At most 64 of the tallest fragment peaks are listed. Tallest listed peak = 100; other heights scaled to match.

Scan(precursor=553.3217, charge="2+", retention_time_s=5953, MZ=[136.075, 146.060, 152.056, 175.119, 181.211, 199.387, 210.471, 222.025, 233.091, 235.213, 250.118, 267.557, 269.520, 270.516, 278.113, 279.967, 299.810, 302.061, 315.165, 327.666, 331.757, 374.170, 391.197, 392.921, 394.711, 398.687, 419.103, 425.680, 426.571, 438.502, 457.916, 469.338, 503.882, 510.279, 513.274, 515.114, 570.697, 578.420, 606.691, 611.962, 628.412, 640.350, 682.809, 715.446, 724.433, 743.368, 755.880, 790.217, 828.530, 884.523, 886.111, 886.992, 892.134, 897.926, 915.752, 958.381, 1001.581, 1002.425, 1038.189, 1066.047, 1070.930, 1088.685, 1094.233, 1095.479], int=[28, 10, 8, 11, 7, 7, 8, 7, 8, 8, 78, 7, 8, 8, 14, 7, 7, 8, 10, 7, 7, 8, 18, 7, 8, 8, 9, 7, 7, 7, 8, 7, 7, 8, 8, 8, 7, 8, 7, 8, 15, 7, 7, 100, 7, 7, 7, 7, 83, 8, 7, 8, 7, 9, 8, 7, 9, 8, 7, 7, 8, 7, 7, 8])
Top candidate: NYLSNLIIR
Probability: 0.99
Elemental formula: C50H84N14O14
Theoretical neutral mass: 1104.6291 Da
Precursor error: -0.3 ppm
Observed mass: 1104.629 Da
Order not fixed by the main ion series: N1-Y2, N5-I8
Interpreted peaks:
mz,ion
715.45,y6+
828.53,y7+
250.12,a2+
136.08,Imm-Y
391.20,b3+
628.41,y5+
278.11,b2+
175.12,y1+
315.17,internal-LSN
374.17,b3-NH3+

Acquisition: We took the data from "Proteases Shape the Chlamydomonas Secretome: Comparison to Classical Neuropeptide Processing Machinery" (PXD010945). Taxon: Chlamydomonas reinhardtii. The protein sample was treated with trypsin for digestion. Recorded on Orbitrap Fusion.